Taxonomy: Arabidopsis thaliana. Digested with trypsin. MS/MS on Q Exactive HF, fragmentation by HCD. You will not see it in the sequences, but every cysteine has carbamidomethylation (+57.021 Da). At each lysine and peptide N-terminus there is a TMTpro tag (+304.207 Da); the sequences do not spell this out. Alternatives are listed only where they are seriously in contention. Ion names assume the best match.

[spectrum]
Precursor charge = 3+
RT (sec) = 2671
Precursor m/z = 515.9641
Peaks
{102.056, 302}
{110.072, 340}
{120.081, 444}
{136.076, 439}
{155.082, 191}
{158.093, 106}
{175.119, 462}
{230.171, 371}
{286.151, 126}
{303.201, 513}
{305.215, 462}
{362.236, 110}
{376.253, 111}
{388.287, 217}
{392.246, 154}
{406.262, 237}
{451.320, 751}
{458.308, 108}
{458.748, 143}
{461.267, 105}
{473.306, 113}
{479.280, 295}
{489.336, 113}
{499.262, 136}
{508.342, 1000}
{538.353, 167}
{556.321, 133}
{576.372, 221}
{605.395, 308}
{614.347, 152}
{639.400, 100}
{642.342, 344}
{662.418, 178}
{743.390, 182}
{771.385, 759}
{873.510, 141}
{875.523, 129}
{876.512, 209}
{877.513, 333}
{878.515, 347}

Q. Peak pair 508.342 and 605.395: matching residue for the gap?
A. Delta = 97.053; match: proline (P) (residue mass 97.053).

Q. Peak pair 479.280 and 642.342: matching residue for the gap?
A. It works out to 163.062, which fits tyrosine (Y) (residue mass 163.063).

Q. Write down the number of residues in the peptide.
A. Number of residues: 9.

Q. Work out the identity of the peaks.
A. {"451.320": "y1+", "508.342": "y2+", "605.395": "y3+", "303.201": "y3++", "662.418": "y4+", "392.246": "b1+", "479.280": "b2+", "642.342": "b3+", "771.385": "b4+", "461.267": "b2-H2O+", "614.347": "a3+", "743.390": "a4+", "155.082": "internal GP", "102.056": "immonium E", "136.076": "immonium Y", "305.215": "cleaved tag"}

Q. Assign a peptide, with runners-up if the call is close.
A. SSYELGPGK (firm, 99%)

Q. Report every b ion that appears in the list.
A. b1, b2, b3 and b4.

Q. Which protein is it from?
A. (thale cress) hypothetical protein (AN1_LOCUS9423, A0A5S9X2M9), residues 365 to 373 (other genes whose proteins hold it: 3).

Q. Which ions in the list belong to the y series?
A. y1, y2, y3 and y4.